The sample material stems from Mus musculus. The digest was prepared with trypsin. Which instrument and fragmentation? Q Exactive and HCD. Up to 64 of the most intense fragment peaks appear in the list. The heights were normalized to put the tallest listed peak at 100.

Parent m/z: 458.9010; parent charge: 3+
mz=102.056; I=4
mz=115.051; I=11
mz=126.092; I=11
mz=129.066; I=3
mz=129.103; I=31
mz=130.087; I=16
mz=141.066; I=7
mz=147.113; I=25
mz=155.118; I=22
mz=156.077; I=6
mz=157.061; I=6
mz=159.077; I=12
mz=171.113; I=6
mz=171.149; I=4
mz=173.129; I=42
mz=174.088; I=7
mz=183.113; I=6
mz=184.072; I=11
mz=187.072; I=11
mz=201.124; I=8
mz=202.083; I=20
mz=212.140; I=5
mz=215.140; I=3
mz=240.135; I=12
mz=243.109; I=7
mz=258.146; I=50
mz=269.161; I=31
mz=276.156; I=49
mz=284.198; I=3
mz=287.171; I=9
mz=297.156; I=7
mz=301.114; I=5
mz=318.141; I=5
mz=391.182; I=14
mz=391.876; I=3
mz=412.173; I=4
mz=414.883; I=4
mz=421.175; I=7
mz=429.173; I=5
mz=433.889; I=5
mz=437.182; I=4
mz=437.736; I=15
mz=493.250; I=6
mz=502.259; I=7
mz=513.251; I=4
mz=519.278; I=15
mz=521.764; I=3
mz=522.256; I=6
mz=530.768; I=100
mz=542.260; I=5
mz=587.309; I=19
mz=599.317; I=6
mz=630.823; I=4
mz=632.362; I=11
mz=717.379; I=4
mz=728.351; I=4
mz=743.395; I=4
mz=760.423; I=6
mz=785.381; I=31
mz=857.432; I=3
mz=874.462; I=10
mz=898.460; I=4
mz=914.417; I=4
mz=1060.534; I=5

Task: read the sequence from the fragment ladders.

The uncharged mass of the precursor at m/z 458.9010 (3+) is 1373.681 Da.

Stepping through the y ions from the C-terminus, beginning from water plus a proton (19.018):
y1 147.113: +128.095 = K
y2 276.156: +129.043 = E
y3 391.182: +115.026 = D
y4 519.278: +128.096 = K
y5 632.362: +113.084 = L/I
y6 760.423: +128.061 = Q
y7 874.462: +114.039 = N
y? 1060.534: +186.072 = a gap (could be W, or A + D, or E + G, in either order)
Step from the last y ion to MH+: 314.15 = a gap (could be K + W, or Q + W, in either order)

Stepping through the b ions from the N-terminus, beginning from a proton (1.007):
b? 115.051: +114.044 = perhaps N, or G + G
b? 202.083: +87.032 = S

Across the two ladders, b 202.083 to the complement of y 1060.534: 113.08 = L/I

Partial sequence: [114.044]SL[186.072]NQLKDEK. Leu and Ile weigh the same, so both are written L.

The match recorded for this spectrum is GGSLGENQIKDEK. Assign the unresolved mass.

- GG: calculated 114.043, observed 114.044
- GE: calculated 186.064, observed 186.072
Its calculated mass is 1373.679 Da, and the precursor gives 1373.681.

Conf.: 0.99
Fragment annotation: 530.768 = y9(2+); 258.146 = y2-H2O; 276.156 = y2; 173.129 = internal SL-CO; 129.103 = y1-H2O; 147.113 = y1; 202.083 = b3; 587.309 = y10(2+); 130.087 = y1-NH3; 519.278 = y4; 437.736 = y7(2+); 391.182 = y3; 159.077 = internal GE-CO; 187.072 = internal GE; 115.051 = b2; 632.362 = y5; 184.072 = b3-H2O; 874.462 = y7; 201.124 = internal SL; 502.259 = y8(2+); 243.109 = internal NQ; 297.156 = b4-H2O; 174.088 = a3; 493.250 = y8-H2O(2+); 522.256 = y9-NH3(2+); 183.113 = internal SL-H2O; 171.113 = internal LG; 760.423 = y6; 1060.534 = y9; 429.173 = internal GENQ; 301.114 = internal GEN; 630.823 = y11(2+); 102.056 = imm E; 743.395 = y6-NH3; 521.764 = y9-H2O(2+); 857.432 = y7-NH3; 391.876 = y10(3+)